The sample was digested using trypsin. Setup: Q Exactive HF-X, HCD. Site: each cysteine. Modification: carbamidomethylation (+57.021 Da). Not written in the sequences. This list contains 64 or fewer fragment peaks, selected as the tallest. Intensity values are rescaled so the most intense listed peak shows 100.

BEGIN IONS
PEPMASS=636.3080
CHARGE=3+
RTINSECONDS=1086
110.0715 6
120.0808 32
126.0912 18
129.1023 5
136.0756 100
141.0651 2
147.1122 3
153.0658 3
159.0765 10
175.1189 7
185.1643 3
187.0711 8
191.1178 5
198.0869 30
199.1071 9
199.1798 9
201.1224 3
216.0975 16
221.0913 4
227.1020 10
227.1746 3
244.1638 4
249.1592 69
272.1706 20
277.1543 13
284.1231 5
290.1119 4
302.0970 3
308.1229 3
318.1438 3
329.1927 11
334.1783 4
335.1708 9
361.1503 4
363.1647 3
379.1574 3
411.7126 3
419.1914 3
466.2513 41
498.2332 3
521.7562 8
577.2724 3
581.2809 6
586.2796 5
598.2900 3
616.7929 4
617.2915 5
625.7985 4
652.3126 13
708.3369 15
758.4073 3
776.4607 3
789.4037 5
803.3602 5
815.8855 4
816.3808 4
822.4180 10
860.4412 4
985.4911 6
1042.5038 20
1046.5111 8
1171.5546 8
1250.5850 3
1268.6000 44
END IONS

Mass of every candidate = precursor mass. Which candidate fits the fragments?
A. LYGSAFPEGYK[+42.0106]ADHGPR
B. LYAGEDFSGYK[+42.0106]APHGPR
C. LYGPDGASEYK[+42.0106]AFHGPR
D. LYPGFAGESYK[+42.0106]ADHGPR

A. Tally of matched b and y ions: 18 for A, 6 for B, 7 for C and 11 for D.

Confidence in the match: very strong, 99%
Peak labels:
175.1189	y(1)
272.1706	y(2)
329.1927	y(3)
466.2513	y(4)
581.2809	y(5)
652.3126	y(6)
822.4180	y(7)
411.7126	y(7)++
985.4911	y(8)
1042.5038	y(9)
521.7562	y(9)++
1171.5546	y(10)
586.2796	y(10)++
1268.6000	y(11)
708.3369	y(12)++
815.8855	y(15)++
277.1543	b(2)
334.1783	b(3)
318.1438	y(6)-NH3++
577.2724	y(10)-H2O++
1250.5850	y(11)-H2O
625.7985	y(11)-H2O++
249.1592	a(2)
141.0651	int SA-H2O
159.0765	int SA
187.0711	int EG
198.0869	int GSA-H2O
199.1071	int PE-CO
216.0975	int GSA
221.0913	int YG
227.1020	int PE
284.1231	int PEG
290.1119	int YGS-H2O
308.1229	int YGS
363.1647	int GSAF
379.1574	int YGSA
617.2915	int PEGYK[+42.0106]
110.0715	H immonium
120.0808	F immonium
126.0912	K(ac)-NH3 immonium
136.0756	Y immonium
816.3808	y(15)++ isotope